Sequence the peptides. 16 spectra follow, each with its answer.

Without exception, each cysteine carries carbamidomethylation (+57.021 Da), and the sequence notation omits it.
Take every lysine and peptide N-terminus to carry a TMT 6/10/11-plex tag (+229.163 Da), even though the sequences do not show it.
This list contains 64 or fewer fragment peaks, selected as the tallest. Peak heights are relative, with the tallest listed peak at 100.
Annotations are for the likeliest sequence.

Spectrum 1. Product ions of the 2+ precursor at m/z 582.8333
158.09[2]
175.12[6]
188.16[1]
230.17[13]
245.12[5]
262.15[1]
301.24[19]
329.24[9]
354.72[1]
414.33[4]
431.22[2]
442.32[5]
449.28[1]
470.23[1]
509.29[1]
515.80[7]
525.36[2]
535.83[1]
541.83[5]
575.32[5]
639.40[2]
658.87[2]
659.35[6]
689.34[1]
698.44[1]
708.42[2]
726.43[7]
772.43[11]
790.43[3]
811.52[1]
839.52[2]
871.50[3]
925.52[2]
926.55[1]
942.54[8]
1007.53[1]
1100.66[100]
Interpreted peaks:
ion	m/z
y_1 +R	175.12
y_2 +S	262.15
b_1 +V	329.24
b_2 +L	442.32
b_6	790.43
y_1-17	158.09
y_2-17	245.12
y_7-64	659.35
y_8-64	772.43
b_3-64	525.36
b_5-64	639.40
b_6-64	726.43
b_7-64	839.52
b_8-64	926.55
a_1	301.24
a_2	414.33
cleaved tag	230.17
Candidates: {"VLM(+15.99)GGSLSR": "99%"}
Bond coverage: 5 of 8
Organism: Mus musculus

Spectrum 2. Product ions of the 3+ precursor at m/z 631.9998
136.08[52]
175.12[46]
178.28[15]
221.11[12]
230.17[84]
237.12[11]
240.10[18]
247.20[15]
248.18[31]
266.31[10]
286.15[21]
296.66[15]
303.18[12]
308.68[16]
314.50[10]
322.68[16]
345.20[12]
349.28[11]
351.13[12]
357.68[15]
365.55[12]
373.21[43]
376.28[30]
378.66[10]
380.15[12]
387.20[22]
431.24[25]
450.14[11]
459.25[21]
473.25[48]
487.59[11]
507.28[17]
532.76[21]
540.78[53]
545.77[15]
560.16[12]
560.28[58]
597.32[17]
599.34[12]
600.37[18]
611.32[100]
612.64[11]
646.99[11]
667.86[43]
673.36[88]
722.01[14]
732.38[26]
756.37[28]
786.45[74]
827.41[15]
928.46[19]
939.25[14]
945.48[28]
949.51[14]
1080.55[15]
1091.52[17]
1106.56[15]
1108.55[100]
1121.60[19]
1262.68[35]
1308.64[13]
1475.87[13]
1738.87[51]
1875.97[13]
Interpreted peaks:
ion	m/z
y_1 +R	175.12
y_2 +Q	303.18
y_3 +Q	431.24
y_4 +E	560.28
y_5 +L	673.36
y_6 +L	786.45
y_7 +Y	949.51
y_9 +AT	1121.60
b_3^2 +ERE	322.68
b_4^2 +E	387.20
b_6 +AT	945.48
b_6^2	473.25
b_7 +Y	1108.55
b_8^2 +L	611.32
b_9^2 +L	667.86
b_10^2 +E	732.38
y_2-17	286.15
b_4-17	756.37
b_5-17	827.41
b_6-17	928.46
b_7-17	1091.52
b_7-18^2	545.77
a_7	1080.55
Imm-Y	136.08
cleaved tag	230.17
Candidates: {"EREEATYLLEQQR": "98%"}
Bond coverage: 9 of 12
Organism: Mus musculus

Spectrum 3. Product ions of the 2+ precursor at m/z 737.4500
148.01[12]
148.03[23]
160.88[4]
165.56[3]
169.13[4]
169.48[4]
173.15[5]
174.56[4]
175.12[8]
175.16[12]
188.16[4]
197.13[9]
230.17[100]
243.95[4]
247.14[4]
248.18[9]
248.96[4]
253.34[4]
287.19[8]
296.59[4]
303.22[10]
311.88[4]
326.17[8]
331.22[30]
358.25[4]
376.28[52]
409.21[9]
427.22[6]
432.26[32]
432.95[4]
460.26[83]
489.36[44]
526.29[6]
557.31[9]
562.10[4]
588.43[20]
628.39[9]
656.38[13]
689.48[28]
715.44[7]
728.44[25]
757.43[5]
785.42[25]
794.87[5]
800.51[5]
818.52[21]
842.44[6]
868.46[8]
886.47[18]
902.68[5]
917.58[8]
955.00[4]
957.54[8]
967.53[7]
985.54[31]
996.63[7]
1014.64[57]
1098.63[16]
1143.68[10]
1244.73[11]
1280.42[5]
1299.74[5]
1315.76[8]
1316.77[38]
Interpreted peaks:
ion	m/z
y_1 +K	376.28
y_2 +L	489.36
y_3 +V	588.43
y_4 +T	689.48
y_5 +E	818.52
y_6 +V	917.58
y_7 +P	1014.64
y_8 +E	1143.68
b_1 +T	331.22
b_2 +E	460.26
b_3 +P	557.31
b_4 +V	656.38
b_5 +E	785.42
b_6 +T	886.47
b_7 +V	985.54
b_8 +L	1098.63
y_5-18	800.51
y_7-18	996.63
b_6-18	868.46
b_7-18	967.53
a_1	303.22
a_2	432.26
a_4	628.39
a_5	757.43
a_7	957.54
p-18^2	728.44
internal-PV-28	169.13
internal-PV	197.13
internal-EPV	326.17
internal-PVET	427.22
internal-PVETV	526.29
cleaved tag	230.17
Candidates: {"TEPVETVLK": "99%"}
Bond coverage: 8 of 8
Organism: Mus musculus

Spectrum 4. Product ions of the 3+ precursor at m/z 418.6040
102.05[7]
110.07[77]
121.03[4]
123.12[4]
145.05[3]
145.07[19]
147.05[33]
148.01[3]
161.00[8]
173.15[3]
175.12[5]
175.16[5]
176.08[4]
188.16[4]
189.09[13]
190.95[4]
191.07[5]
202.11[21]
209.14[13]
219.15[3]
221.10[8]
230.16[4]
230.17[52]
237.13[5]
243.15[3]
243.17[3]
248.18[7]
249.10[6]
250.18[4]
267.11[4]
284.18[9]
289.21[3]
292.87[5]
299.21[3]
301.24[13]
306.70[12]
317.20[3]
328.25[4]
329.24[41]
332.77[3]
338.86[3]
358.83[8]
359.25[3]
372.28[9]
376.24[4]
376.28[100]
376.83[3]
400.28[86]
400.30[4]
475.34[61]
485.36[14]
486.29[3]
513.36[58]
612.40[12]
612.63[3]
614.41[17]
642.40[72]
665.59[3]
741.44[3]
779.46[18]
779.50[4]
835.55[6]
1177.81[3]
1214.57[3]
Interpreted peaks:
ion	m/z
y_1 +K	376.28
y_2 +V	475.34
y_3 +H	612.40
y_3^2	306.70
y_4 +E	741.44
b_1 +V	329.24
b_2 +A	400.28
b_3 +L	513.36
b_4 +E	642.40
b_5 +H	779.46
y_1-17	359.25
a_1	301.24
a_2	372.28
a_3	485.36
a_4	614.41
internal-HV-28	209.14
internal-HV	237.13
internal-EH-18	249.10
internal-EH	267.11
Imm-E	102.05
Imm-H	110.07
cleaved tag	230.17
Candidates: {"VALEHVK": "99%"}
Bond coverage: 6 of 6
Organism: Mus musculus

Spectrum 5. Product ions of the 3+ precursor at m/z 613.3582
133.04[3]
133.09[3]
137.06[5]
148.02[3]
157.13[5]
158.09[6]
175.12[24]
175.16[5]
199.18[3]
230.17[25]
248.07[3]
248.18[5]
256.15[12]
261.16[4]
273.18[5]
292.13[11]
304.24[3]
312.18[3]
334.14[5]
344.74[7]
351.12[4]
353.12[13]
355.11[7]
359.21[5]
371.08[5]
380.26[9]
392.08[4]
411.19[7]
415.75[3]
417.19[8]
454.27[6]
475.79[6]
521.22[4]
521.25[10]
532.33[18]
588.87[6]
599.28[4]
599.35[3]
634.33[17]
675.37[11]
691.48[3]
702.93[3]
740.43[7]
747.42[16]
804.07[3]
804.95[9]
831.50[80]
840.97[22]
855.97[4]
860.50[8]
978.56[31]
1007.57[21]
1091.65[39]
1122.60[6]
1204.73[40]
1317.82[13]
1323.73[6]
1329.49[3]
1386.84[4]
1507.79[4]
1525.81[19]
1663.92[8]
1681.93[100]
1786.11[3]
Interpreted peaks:
ion	m/z
y_1 +R	175.12
y_4 +SCV	521.25
y_5 +L	634.33
y_6 +I	747.42
y_7 +I	860.50
y_8 +F	1007.57
y_9 +D	1122.60
y_10^2 +K	740.43
b_1 +E	359.21
b_3 +KD	831.50
b_4 +F	978.56
b_5 +I	1091.65
b_6 +I	1204.73
b_7 +L	1317.82
b_8^2 +S	702.93
y_1-17	158.09
y_3-17	417.19
b_8-18	1386.84
internal-SC	248.07
internal-FI	261.16
Imm-C(cam)	133.04
cleaved tag	230.17
Candidates: {"EKDFIILSCVR": "99%"}
Bond coverage: 9 of 10
Organism: Mus musculus

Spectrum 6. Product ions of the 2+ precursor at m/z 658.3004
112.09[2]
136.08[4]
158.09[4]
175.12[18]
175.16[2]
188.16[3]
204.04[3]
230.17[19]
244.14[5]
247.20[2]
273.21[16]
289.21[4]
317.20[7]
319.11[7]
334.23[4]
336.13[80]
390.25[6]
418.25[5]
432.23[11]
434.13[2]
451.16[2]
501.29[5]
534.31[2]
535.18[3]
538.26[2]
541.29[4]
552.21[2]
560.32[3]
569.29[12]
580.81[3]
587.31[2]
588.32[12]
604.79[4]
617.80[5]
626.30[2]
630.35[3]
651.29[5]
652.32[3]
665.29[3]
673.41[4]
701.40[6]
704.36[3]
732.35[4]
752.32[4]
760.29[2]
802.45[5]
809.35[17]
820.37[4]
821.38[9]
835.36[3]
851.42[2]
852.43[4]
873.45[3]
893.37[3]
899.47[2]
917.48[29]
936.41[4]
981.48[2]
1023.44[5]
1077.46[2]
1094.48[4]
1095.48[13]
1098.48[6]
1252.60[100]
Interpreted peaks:
ion	m/z
y_1 +R	175.12
b_1 +S	317.20
b_2 +D	432.23
b_3 +H	569.29
b_4 +Y	732.35
y_1-17	158.09
y_6-64	820.37
a_1	289.21
a_3	541.29
a_4	704.36
p-64^2	626.30
Imm-R-17	112.09
Imm-Y	136.08
cleaved tag	230.17
Candidates: {"SDHYFM(+15.99)DR": "90%"}
Bond coverage: 5 of 7
Organism: Mus musculus

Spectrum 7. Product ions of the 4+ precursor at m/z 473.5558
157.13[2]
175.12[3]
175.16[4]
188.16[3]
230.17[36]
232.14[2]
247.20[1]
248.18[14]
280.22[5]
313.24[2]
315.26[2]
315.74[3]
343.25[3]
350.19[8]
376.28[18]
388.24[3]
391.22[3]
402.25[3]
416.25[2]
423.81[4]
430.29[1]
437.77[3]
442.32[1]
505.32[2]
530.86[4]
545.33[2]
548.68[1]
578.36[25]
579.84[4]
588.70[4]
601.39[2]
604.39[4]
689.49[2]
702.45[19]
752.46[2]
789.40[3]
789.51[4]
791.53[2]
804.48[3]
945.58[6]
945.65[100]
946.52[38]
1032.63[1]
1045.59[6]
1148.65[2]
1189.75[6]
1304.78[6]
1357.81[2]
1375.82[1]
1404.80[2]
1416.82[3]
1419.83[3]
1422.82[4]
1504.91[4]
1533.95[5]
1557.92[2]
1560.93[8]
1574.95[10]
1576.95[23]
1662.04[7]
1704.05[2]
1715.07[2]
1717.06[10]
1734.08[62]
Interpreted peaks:
ion	m/z
y_1 +K	376.28
y_3^2 +LK	423.81
y_5^2 +DV	530.86
y_6 +E	1189.75
y_7 +D	1304.78
b_2 +KD	702.45
b_3^2 +E	416.25
b_4 +D	946.52
b_5 +V	1045.59
b_6^2 +L	579.84
cleaved tag	230.17
Candidates: {"KDEDVLKK": "99%"}
Bond coverage: 7 of 7
Organism: Mus musculus

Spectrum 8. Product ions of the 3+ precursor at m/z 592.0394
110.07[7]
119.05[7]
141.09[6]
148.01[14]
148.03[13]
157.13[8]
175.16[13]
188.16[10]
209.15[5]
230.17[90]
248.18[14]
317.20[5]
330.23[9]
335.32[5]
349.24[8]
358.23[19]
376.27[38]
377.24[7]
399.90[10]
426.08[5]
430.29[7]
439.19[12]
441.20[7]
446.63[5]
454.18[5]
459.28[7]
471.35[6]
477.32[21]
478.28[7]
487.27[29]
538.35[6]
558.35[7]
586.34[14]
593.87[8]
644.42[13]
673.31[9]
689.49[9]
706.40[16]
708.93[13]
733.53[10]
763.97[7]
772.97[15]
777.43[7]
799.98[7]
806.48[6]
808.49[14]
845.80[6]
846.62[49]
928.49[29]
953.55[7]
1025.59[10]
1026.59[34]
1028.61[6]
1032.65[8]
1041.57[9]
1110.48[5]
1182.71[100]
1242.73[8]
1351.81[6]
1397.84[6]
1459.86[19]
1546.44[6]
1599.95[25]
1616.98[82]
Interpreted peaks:
ion	m/z
y_1 +K	376.27
y_2 +K	733.53
y_3 +L	846.62
y_5^2 +ND	538.35
y_7^2 +VL	644.42
b_1 +Q	358.23
b_2 +E	487.27
b_3 +V	586.34
b_6 +LND	928.49
b_7 +L	1041.57
a_1	330.23
a_2	459.28
a_3	558.35
cleaved tag	230.17
Candidates: {"QEVLNDLKK": "99%"}
Bond coverage: 7 of 8

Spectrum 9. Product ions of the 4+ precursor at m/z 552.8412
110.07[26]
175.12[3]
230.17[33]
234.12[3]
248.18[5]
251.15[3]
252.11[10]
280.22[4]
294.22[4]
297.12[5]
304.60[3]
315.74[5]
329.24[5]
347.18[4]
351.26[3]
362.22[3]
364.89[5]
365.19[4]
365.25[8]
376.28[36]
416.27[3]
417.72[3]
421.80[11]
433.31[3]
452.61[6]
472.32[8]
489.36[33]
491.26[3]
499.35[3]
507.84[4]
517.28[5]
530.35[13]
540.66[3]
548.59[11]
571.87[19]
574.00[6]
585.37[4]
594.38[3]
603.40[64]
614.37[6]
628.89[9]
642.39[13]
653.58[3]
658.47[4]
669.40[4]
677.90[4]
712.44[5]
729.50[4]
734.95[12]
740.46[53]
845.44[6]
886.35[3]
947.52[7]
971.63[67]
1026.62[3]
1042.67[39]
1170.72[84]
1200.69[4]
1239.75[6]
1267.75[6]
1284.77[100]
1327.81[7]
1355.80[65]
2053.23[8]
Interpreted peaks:
ion	m/z
y_1 +K	376.28
y_2 +I	489.36
y_3 +N	603.40
y_4 +H	740.46
b_1^2 +K	294.22
b_2 +A	658.47
b_3 +A	729.50
b_3^2	365.25
b_4^2 +L	421.80
b_5 +E	971.63
b_6 +A	1042.67
b_7 +Q	1170.72
b_8 +N	1284.77
b_9 +A	1355.80
b_10^2 +L	734.95
b_12^3 +HN	574.00
y_4-17^2	362.22
b_8-17	1267.75
b_9-18^2	669.40
a_9	1327.81
p-17^4	548.59
internal-LH	251.15
internal-HN	252.11
internal-LHN	365.19
Imm-H	110.07
cleaved tag	230.17
Candidates: {"KAALEAQNALHNIK": "99%"}
Bond coverage: 13 of 13
Organism: Mus musculus

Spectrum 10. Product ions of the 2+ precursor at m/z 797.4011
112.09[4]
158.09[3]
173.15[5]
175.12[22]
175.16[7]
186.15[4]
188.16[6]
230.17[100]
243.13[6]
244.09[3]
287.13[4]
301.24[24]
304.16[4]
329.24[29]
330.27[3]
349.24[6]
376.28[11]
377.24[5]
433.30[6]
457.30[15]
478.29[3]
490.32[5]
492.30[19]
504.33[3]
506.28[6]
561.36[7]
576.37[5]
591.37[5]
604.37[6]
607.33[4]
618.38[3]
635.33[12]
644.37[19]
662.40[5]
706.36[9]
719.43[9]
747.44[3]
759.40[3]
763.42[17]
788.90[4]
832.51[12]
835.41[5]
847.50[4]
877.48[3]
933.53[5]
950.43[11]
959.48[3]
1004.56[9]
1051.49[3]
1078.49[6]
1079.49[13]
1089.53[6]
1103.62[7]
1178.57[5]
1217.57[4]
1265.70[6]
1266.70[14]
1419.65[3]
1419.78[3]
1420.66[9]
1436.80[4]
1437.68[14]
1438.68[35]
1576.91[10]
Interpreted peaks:
ion	m/z
y_1 +R	175.12
y_2 +E	304.16
y_5 +QVL	644.37
y_6 +D	759.40
y_8 +AE	959.48
y_10 +EE	1217.57
b_1 +F	377.24
b_2 +E	506.28
b_3 +E	635.33
b_4 +A	706.36
b_5 +E	835.41
b_6 +D	950.43
b_7 +Q	1078.49
y_1-17	158.09
y_2-17	287.13
a_1	349.24
a_2	478.29
a_3	607.33
p-17^2	788.90
Imm-R-17	112.09
cleaved tag	230.17
Candidates: {"FEEAEDQVLER": "99%"}
Bond coverage: 9 of 10
Organism: Mus musculus

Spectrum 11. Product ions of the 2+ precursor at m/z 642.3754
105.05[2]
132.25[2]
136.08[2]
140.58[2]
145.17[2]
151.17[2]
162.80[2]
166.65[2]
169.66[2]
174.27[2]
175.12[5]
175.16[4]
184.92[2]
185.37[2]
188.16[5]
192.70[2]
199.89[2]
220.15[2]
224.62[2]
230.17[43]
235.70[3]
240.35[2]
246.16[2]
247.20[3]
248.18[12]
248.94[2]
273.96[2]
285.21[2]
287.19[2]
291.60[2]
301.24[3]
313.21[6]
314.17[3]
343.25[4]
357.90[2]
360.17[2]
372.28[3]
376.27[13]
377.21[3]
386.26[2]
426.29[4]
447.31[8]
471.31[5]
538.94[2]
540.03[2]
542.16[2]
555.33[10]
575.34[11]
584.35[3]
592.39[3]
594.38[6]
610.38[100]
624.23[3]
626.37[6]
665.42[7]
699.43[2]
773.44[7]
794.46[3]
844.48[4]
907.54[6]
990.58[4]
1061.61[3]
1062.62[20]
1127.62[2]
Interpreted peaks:
ion	m/z
y_1 +K	376.27
y_2 +A	447.31
y_3 +F	594.38
y_4 +A	665.42
y_5 +E	794.46
y_6 +L	907.54
b_1 +M(+15.99)	377.21
b_2-64	426.29
b_3-64	555.33
b_4-64	626.37
b_5-64	773.44
b_6-64	844.48
p-64^2	610.38
cleaved tag	230.17
Candidates: {"M(+15.99)LEAFAK": "90%"}
Bond coverage: 6 of 6
Organism: Mus musculus

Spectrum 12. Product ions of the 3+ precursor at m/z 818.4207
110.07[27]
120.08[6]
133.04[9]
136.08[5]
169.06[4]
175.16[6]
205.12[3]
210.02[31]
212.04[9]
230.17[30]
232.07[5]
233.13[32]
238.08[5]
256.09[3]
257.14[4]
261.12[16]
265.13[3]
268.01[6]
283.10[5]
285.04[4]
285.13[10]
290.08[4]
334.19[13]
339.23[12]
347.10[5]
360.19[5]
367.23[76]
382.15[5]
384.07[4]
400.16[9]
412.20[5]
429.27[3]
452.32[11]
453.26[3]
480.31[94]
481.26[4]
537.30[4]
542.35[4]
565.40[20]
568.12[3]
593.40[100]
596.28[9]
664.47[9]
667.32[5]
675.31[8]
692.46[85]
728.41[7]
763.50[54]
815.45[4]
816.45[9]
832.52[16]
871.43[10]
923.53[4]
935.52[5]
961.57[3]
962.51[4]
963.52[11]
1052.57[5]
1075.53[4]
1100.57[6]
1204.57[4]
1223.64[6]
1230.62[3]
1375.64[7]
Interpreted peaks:
ion	m/z
y_2 +SV	205.12
y_6	675.31
y_8 +PV	871.43
y_11 +PYV	1230.62
b_1 +H	367.23
b_2 +I	480.31
b_3 +I	593.40
b_4 +V	692.46
b_5 +A	763.50
b_6 +C	923.53
b_7 +E	1052.57
b_9 +GN	1223.64
b_6-18^2	453.26
a_1	339.23
a_2	452.32
a_3	565.40
a_4	664.47
internal-AC	232.07
internal-PY-28	233.13
internal-HF-28	257.14
internal-PY	261.12
internal-HF	285.13
internal-CE	290.08
internal-PVH	334.19
internal-CEG	347.10
internal-PYV	360.19
internal-HFD	400.16
internal-PVHF	481.26
internal-PVHFD	596.28
internal-PVHFDA	667.32
Imm-H	110.07
Imm-F	120.08
Imm-C(cam)	133.04
Imm-Y	136.08
cleaved tag	230.17
Candidates: {"HIIVACEGNPYVPVHFDASV": "99%"}
Bond coverage: 11 of 19
Organism: Bos taurus

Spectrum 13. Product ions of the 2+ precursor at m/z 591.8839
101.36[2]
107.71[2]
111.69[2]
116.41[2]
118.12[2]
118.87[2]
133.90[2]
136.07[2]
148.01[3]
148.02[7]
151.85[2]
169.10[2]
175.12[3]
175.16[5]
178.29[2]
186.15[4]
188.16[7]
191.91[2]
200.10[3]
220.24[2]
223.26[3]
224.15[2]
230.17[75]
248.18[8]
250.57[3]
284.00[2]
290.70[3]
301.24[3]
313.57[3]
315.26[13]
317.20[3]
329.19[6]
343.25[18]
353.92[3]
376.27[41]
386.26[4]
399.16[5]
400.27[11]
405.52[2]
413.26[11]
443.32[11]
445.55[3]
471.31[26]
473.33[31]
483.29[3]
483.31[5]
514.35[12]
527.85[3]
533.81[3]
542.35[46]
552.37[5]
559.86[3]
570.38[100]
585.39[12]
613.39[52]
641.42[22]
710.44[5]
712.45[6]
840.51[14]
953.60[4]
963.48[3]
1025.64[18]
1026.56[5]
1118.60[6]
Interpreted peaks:
ion	m/z
y_1 +K	376.27
y_2 +P	473.33
y_3 +P	570.38
y_4 +A	641.42
y_5 +A	712.45
y_7 +GA	840.51
b_1 +L	343.25
b_2 +G	400.27
b_3 +A	471.31
b_4 +A	542.35
b_5 +A	613.39
b_6 +P	710.44
y_3-18	552.37
a_1	315.26
a_3	443.32
a_4	514.35
a_5	585.39
internal-AP	169.10
internal-GAA	200.10
cleaved tag	230.17
Candidates: {"LGAAAPPK": "99%"}
Bond coverage: 7 of 7
Organism: Mus musculus

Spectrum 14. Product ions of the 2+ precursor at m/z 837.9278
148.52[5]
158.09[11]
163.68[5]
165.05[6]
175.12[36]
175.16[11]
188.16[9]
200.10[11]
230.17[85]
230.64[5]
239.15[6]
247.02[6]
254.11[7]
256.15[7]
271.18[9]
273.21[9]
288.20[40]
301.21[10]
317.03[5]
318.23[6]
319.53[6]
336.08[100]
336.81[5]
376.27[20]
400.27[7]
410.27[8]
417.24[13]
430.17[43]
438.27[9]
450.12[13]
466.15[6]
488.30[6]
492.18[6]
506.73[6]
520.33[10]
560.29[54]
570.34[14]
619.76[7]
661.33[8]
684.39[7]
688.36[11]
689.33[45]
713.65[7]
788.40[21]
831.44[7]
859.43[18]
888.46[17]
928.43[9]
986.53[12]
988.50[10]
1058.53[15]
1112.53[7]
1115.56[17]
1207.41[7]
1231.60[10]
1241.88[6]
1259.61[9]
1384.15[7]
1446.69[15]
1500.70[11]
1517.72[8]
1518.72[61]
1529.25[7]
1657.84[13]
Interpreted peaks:
ion	m/z
y_1 +R	175.12
y_2 +L	288.20
y_3 +E	417.24
y_6 +AAE	688.36
y_9 +VAQ	986.53
y_10 +E	1115.56
b_3 +SQD	560.29
b_4 +E	689.33
b_5 +V	788.40
b_6 +A	859.43
b_8 +QA	1058.53
y_1-17	158.09
y_2-17	271.18
b_9-17	1112.53
a_4	661.33
a_6	831.44
cleaved tag	230.17
Candidates: {"SQDEVAQAAEELR": "99%"}
Bond coverage: 9 of 12
Organism: Mus musculus

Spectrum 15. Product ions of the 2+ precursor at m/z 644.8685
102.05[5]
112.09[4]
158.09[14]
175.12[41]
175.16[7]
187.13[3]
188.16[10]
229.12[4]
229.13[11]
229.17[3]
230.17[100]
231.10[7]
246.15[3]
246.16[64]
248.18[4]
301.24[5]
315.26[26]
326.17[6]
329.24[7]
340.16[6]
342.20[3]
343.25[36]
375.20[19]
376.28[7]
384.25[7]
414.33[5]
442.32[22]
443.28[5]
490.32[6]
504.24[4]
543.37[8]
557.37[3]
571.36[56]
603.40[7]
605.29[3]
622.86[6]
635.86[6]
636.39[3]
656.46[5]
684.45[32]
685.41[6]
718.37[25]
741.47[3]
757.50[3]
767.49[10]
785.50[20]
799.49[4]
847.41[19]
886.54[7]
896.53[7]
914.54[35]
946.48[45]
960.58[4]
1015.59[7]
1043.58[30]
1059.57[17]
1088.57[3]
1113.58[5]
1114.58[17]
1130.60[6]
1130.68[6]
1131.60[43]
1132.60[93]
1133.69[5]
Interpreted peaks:
ion	m/z
y_1 +R	175.12
y_2 +A	246.16
y_3 +E	375.20
y_4 +E	504.24
y_5 +T	605.29
y_6 +L	718.37
y_7 +E	847.41
y_8 +V	946.48
b_1 +L	343.25
b_2 +V	442.32
b_3 +E	571.36
b_4 +L	684.45
b_5 +T	785.50
b_6 +E	914.54
b_7 +E	1043.58
y_1-17	158.09
y_2-17	229.13
b_5-18	767.49
b_6-18	896.53
a_1	315.26
a_2	414.33
a_3	543.37
a_4	656.46
a_5	757.50
a_6	886.54
a_7	1015.59
p-18^2	635.86
internal-VE	229.12
internal-TE	231.10
internal-VEL	342.20
Imm-E	102.05
Imm-R-17	112.09
cleaved tag	230.17
Candidates: {"LVELTEEAR": "99%"}
Bond coverage: 8 of 8
Organism: Mus musculus

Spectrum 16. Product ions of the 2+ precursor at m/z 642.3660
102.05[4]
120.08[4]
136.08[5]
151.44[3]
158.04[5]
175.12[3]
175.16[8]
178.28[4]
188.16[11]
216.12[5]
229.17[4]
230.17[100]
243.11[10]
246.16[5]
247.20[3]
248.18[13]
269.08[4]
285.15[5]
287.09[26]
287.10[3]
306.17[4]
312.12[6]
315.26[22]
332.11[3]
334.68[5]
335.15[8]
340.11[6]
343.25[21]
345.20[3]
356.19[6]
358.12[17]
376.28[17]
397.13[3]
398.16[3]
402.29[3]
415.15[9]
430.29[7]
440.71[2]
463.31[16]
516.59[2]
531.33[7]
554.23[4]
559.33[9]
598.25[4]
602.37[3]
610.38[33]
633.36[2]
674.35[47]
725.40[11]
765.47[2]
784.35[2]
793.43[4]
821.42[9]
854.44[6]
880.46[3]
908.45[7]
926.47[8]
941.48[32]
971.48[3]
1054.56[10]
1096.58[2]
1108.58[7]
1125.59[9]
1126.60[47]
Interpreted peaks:
ion	m/z
y_1 +K	376.28
y_2 +S	463.31
y_3 +F	610.38
y_4 +D	725.40
y_5 +E	854.44
y_6 +S	941.48
b_1 +I	343.25
b_2 +S	430.29
b_3 +E	559.33
b_4 +D	674.35
b_5 +F	821.42
b_6 +S	908.45
a_1	315.26
a_2	402.29
a_3	531.33
a_5	793.43
a_6	880.46
p-18^2	633.36
internal-SED	332.11
Imm-E	102.05
Imm-F	120.08
cleaved tag	230.17
Candidates: {"ISEDFSK": "99%"}
Bond coverage: 6 of 6

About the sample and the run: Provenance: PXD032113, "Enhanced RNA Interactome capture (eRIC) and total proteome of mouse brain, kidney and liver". The material is from Mus musculus. Ex vivo enhanced RNA interactome capture (eRIC) was used to define the RNA-bound proteomes of mouse brain, kidney and liver, comparing UV-crosslinked organ cryosections with non-crosslinked controls and with the total proteome input. Protease: trypsin. Measured on Orbitrap Fusion Lumos.